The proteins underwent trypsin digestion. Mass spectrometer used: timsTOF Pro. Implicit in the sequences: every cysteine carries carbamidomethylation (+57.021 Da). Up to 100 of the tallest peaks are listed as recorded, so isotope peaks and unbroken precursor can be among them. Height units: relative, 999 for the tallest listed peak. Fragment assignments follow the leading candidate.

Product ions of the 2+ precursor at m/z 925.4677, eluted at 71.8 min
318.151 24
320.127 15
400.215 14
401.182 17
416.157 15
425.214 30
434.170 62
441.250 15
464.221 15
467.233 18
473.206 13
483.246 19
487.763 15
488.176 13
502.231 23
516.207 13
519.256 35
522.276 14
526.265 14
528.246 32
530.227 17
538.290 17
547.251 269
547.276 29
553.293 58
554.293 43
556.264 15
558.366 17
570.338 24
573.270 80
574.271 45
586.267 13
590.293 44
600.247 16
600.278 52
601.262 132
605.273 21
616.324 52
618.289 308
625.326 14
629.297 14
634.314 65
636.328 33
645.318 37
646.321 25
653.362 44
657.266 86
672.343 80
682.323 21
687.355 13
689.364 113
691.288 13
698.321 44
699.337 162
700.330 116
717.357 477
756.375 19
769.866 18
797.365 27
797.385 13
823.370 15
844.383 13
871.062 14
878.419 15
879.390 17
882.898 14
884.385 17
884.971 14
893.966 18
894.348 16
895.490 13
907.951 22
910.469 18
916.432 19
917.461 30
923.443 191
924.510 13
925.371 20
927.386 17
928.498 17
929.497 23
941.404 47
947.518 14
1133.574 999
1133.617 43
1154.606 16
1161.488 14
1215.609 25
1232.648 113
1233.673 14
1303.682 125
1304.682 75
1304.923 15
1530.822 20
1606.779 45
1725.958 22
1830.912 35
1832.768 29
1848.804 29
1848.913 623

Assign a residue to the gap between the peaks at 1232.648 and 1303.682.
Between the peaks lies a gap of 71.034, matching alanine (A), for which the residue mass is 71.037.

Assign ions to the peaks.
425.21: y3 +SYR; 538.29: y4 +L; 698.32: y5 +C; 923.44: y7 +PQ; 1133.57: y9 +PI; 1232.65: y10 +V; 1303.68: y11 +A; 1530.82: y13 +NL; 320.13: b3 +M(+15.99)AT; 434.17: b4 +N; 547.25: b5 +L; 618.29: b6 +A; 717.36: b7 +V; 1215.61: y10-NH3; 416.16: b4-H2O; 530.23: b5-NH3; 554.29: b6-CH4SO; 600.28: b6-H2O; 601.26: b6-NH3; 653.36: b7-CH4SO; 700.33: b7-NH3; 797.39: b8-NH3; 910.47: b9-NH3; 519.26: a5; 590.29: a6; 689.36: a7; 400.22: int. ATNL; 586.27: int. PQCLS; 1304.68: y11 iso1

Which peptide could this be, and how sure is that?
#1 M(+15.99)ATNLAVPIPQCLSYR (0.99)

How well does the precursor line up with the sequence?
The expected m/z is 925.4686, making the error -1.0 ppm.

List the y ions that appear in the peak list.
y3, y4, y5, y7, y9, y10, y11 and y13.